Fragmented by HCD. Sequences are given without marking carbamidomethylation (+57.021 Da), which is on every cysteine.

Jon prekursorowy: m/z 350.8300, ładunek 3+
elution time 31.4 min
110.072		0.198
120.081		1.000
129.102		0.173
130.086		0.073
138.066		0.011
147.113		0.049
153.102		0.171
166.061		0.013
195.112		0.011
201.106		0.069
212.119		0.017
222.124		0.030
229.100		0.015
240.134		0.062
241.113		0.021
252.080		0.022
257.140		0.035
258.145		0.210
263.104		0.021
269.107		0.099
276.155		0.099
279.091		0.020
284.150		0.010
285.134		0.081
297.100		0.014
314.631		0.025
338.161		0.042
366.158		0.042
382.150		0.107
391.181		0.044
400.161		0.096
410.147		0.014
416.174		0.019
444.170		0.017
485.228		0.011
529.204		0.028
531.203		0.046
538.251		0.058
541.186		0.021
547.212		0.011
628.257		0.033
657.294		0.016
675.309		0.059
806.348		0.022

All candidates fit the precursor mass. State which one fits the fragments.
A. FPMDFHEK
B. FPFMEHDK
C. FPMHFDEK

The answer is C, FPMHFDEK. How many b and y ions match? 5 for A, 2 for B and 7 for C.

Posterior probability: 99%
Fragment ions: 110.072 = imm. H, 120.081 = imm. F, 129.102 = y1-H2O, 130.086 = y1-NH3, 147.113 = y1, 201.106 = internal-PM-CO, 229.100 = internal-PM, 241.113 = internal-MH-CO, 257.140 = internal-HF-CO, 258.145 = y2-H2O, 263.104 = internal-FD, 269.107 = internal-MH, 276.155 = y2, 285.134 = internal-HF, 338.161 = y5 2+, 366.158 = internal-PMH, 391.181 = y3, 400.161 = internal-HFD, 416.174 = internal-MHF, 529.204 = internal-HFDE, 531.203 = internal-MHFD, 538.251 = y4, 628.257 = internal-PMHFD, 657.294 = y5-H2O, 675.309 = y5, 806.348 = y6